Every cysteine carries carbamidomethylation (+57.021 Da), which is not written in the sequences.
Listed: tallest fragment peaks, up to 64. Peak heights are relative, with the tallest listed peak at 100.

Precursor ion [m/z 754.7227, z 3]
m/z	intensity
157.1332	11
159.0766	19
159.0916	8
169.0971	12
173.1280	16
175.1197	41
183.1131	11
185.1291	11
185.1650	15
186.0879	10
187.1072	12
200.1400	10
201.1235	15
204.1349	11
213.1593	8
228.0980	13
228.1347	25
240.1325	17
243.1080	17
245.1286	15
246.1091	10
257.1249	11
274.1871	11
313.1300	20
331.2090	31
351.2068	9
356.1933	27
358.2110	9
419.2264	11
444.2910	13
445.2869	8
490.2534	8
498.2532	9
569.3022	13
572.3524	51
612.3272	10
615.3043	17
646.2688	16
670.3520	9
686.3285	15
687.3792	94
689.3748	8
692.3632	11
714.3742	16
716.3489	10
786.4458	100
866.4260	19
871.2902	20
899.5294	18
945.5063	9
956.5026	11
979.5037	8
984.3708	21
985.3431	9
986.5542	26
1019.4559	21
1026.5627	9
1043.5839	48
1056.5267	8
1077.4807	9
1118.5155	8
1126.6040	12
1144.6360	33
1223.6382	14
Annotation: {"159.0766": "int TG", "159.0916": "imm W", "173.1280": "int VT-CO", "175.1197": "y_1", "183.1131": "int VT-H2O", "185.1650": "int LV-CO", "200.1400": "a_2", "201.1235": "int VT", "213.1593": "int LV", "228.0980": "int TGS-H2O", "228.1347": "b_2", "243.1080": "int NQ", "246.1091": "int TGS", "274.1871": "y_2", "331.2090": "y_3", "356.1933": "b_3", "444.2910": "y_4", "572.3524": "y_5", "670.3520": "y_6-NH3", "686.3285": "b_5", "687.3792": "y_6", "786.4458": "y_7", "899.5294": "y_8", "986.5542": "y_9", "1019.4559": "b_8", "1026.5627": "y_10-NH3", "1043.5839": "y_10", "1118.5155": "b_9", "1144.6360": "y_11"}
Possible identities: {"LNQW(ox)QFADVTGSLVDQLGVR": "more likely than not"}
Observed mass: 2261.146 Da

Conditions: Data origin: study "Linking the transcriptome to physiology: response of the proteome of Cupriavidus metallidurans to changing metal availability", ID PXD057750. In terms of species, the sample is from Cupriavidus metallidurans CH34. Sample conditions: medium: Tris-buffered mineral salt medium with sodium gluconate. The digesting enzyme was trypsin. Mass spectrometer: Orbitrap Exploris 480. Fragmentation method: HCD.